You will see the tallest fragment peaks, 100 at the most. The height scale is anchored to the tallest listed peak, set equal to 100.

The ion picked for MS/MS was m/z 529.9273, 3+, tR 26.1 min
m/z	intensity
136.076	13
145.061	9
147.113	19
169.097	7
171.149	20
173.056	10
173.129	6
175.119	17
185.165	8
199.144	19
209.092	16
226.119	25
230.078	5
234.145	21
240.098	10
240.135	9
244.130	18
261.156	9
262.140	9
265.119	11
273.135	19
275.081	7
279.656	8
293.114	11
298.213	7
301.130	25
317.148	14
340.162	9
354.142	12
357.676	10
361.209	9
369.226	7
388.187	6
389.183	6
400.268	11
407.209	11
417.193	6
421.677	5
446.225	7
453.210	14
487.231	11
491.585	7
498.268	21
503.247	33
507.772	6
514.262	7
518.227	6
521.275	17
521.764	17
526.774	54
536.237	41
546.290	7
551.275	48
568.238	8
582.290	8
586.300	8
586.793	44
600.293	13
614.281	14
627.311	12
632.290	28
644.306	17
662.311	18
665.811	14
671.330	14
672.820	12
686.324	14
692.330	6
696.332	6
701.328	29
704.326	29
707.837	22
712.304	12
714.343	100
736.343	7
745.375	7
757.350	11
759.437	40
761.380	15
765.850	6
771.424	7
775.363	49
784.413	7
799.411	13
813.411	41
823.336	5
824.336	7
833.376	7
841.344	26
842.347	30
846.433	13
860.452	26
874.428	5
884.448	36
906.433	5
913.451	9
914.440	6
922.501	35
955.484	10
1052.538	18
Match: DKYEPAAVSEHVDK (0.99)
Modified residues: none
Molecular formula: C69H106N18O25
Theoretical neutral mass: 1586.7577 Da
Mass error: +1.5 ppm
Share of listed intensity explained: 42%
Bonds covered: 12 of 13
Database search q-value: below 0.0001
From protein: Sodium/potassium-transporting ATPase subunit alpha (H671_1g1941, A0A061IKK9)
Assigned peaks:
136.076 immonium Y
147.113 y1
226.119 b2-H2O
240.135 int PAA
244.130 b2
262.140 y2
317.148 b5 2+
354.142 int SEH
357.676 y6 2+
361.209 y3
388.187 b7 2+
389.183 b3-H2O
407.209 y7 2+
453.210 int VSEH
491.585 y13 3+
498.268 y4
518.227 b4-H2O
526.774 y10 2+
536.237 b4
582.290 y11-H2O 2+
614.281 b11 2+
627.311 y5
672.820 y12 2+
696.332 y6-H2O
704.326 b6
714.343 y6
757.350 b7-H2O
775.363 b7
813.411 y7
846.433 a8
874.428 b8
884.448 y8
955.484 y9
1052.538 y10
Likely also present: VVVVGDQSAGK, 2+, precursor 529.80. Ions: b2 199.144, b3 298.213, y7 662.311, y8 761.380, y9 860.452

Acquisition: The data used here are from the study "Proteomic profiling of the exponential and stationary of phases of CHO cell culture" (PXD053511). Species sampled: Cricetulus griseus. Recorded for this sample: strain: CHO-K1GS (non-antibody producing); material: cell pellet; medium: CD FortiCHO with 4 mM L-glutamine; treatment: cycloheximide before harvest; dose: 100 µg/ml for 5 min; time: 96 h (exponential phase). Proteolysis was carried out with trypsin. Peptides were fragmented with HCD and the spectra were recorded on Orbitrap Eclipse.